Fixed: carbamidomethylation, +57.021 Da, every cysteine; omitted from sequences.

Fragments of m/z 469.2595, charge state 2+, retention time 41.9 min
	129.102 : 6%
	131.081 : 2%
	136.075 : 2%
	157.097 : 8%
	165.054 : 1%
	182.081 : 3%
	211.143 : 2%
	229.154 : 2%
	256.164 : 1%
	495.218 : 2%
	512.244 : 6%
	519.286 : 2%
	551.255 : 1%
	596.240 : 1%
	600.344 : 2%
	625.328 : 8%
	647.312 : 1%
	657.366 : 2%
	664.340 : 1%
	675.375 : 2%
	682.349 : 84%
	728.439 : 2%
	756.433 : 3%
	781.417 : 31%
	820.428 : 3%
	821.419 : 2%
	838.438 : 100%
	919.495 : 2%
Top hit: VGVGIRSSY 0.99
Modified residues: none; Elemental formula: C41H68N12O13; Residues the ladder does not order: R6-S8
Interpreted peaks:
838.438 y8
682.349 y6
781.417 y7
157.097 b2
625.328 y5
129.102 a2
512.244 y4
820.428 y8-18
756.433 b8
182.081 y1
728.439 a8
495.218 y4-17
136.075 imm. Y
821.419 y8-17
256.164 b3
664.340 y6-18

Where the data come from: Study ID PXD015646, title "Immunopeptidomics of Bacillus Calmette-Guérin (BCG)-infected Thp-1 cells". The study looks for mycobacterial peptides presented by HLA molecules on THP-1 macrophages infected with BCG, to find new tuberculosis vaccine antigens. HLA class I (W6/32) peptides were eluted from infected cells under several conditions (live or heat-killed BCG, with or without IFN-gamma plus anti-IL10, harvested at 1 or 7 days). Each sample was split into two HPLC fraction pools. Sample details: organism: Homo sapiens infected with Mycobacterium bovis BCG; strain: THP-1; material: macrophage-like cells (PMA-differentiated); treatment: infection with BCG-GFP; extract: HLA class I-bound peptides (W6/32 immunoprecipitation); fraction: pooled even HPLC fractions. Protease: none. Instrument used: Orbitrap Fusion Lumos.